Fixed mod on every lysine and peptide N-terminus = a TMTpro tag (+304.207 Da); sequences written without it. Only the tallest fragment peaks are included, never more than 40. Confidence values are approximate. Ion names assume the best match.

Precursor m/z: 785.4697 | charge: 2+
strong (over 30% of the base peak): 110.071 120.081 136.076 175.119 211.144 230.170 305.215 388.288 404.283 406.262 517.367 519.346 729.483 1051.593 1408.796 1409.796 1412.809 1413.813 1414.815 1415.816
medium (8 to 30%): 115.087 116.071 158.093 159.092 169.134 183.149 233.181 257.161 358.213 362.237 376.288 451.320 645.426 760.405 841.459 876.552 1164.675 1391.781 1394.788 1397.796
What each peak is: y1 (175.119); y7 (841.459); y9 (1051.593); y10 (1164.675); b1 (406.262); b2 (519.346); b4 (729.483); b5 (876.552); y1-NH3 (158.093); y2-NH3 (257.161); internal-PLF (358.213); immonium F (120.081); immonium Y (136.076); cleaved tag (305.215)
Candidate sequences: {"TLPLFYGSIVR": 0.99}
Mods: only the fixed ones
Molecular formula: C69[13C]7H121N15[15N]2O18
Explained intensity: 41%
Bonds covered: 5 of 10
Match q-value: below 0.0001

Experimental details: Sample origin: Homo sapiens. Experimental condition: strain: LNCaP; material: nuclear lysate. Protease used: trypsin. Precursors were fragmented using HCD; instrument: Orbitrap Exploris 480.